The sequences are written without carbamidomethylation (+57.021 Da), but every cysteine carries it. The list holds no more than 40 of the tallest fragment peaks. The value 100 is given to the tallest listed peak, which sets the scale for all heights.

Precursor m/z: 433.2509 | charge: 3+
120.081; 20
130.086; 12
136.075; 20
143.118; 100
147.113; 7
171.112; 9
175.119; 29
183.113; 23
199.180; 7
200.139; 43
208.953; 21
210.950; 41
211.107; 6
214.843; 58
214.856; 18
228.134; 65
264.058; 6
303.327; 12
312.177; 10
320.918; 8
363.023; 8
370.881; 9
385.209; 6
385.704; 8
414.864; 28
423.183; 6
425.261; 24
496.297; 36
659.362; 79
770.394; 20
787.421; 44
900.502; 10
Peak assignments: 175.12 is y1, 312.18 is y2, 425.26 is y3, 496.30 is y4, 659.36 is y5, 787.42 is y6, 900.50 is y7, 171.11 is b2, 770.39 is y6-17, 385.70 is y6-17(2+), 143.12 is a2, 200.14 is int. LN-28, 228.13 is int. LN, 136.08 is imm Y
Putative IDs:
1. GLLNIQYALHR [99%]
PTMs: none
Formula: C59H96N18O15
Mass error: +0.5 ppm
Explained intensity: 63%
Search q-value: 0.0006
Measured neutral mass: 1296.731 Da
Order taken from the database: G1-L2, L3-N4

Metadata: Sample origin: Nautilia sp. PV-1. The sample: strain: PV-1; material: cells; genome: NZ_CP026530. Digestion protease: trypsin. Which instrument? Q Exactive HF.